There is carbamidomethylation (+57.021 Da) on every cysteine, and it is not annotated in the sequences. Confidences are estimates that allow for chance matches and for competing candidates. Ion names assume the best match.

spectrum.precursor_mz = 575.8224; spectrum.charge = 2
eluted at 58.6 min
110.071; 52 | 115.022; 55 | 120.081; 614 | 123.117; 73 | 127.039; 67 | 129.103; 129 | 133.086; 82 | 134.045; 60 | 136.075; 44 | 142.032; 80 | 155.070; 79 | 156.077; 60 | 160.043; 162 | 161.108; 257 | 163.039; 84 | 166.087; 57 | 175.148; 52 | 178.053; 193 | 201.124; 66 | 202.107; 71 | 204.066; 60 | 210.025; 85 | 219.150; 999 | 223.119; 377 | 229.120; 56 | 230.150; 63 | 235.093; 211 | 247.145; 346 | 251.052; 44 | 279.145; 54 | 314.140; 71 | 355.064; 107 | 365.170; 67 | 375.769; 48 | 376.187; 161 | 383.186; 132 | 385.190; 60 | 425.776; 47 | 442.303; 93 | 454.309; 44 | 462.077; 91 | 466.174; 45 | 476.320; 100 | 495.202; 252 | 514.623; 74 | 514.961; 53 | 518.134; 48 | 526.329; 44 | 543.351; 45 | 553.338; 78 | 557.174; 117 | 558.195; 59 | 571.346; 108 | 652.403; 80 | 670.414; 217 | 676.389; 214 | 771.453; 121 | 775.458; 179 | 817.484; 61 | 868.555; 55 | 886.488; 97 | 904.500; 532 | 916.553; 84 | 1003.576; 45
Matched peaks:
134.045	y1 +D
235.093	y2 +T
676.389	y6
775.458	y7 +V
904.500	y8 +E
1003.576	y9 +V
247.145	b2 +FV
376.187	b3 +E
817.484	b7
916.553	b8 +V
886.488	y8-H2O
219.150	a2
201.124	internal VT
229.120	internal VE
230.150	internal TK
442.303	internal VTKL
120.081	imm F
Interpretation: FVEVTKLVTD
ID confidence: 99%
Explained intensity: 47%
Bond coverage: 7 of 9
Protein: Albumin (ALB, P02769)
Measured neutral mass: 1149.630 Da
Residues whose order the peaks leave open: T5-L7

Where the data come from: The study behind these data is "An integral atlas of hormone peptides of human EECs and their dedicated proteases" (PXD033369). Origin (species): Homo sapiens. Experimental condition: genotype: CPE knockout. Data were acquired on peptides that had not been treated with a protease. Instrument used: Orbitrap Exploris 480.